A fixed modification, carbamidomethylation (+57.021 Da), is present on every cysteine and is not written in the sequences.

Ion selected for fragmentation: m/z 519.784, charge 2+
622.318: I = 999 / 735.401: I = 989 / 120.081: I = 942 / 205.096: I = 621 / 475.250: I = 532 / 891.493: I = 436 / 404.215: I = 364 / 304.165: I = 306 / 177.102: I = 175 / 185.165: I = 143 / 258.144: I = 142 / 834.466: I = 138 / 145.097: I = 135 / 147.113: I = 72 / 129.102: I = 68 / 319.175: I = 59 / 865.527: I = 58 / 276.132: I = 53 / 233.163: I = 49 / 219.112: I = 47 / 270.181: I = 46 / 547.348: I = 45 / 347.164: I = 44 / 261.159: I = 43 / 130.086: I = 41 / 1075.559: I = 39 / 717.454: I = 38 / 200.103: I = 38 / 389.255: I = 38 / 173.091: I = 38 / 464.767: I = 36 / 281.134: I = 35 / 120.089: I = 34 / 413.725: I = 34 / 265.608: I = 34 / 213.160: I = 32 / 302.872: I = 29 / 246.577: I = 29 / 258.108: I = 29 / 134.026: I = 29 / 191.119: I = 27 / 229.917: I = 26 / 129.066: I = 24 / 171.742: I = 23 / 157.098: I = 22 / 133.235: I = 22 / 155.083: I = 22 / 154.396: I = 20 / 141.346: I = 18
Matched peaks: y1 +K (147.113), y4 +GAQ(+0.98) (404.215), y5 +A (475.250), y6 +F (622.318), y7 +I (735.401), y8 +V (834.466), y9 +G (891.493), b2 +FG (205.096), b3 +V (304.165), y1-H2O (129.102), y1-NH3 (130.086), y2-H2O (258.144), a2 (177.102), AG internal (129.066), GV internal (157.098), VI-CO internal (185.165), FA-CO internal (191.119), AGA internal (200.103), VI internal (213.160), FA internal (219.112), IF-CO internal (233.163), GAQ(+0.98) internal (258.108), IF internal (261.159), GVI internal (270.181), FAG internal (276.132), immonium F (120.081)
Peptide call: FGVIFAGAQ(+0.98)K
Reliability: high, 99%
Molecular formula: C50H75N11O13; Calculated monoisotopic mass: 1037.5546 Da; Bonds covered: 7 of 9; Source protein: Phosphoserine aminotransferase (PSAT1, Q9Y617); Protein's organism: Homo sapiens; Stretches of unproven order: G7-Q9

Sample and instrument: Sample origin: Homo sapiens. Conditions of this sample: run type: fraction series; strain: HEK293; material: cells; fraction: 22. enzyme=trypsin. How were the ions fragmented? By HCD.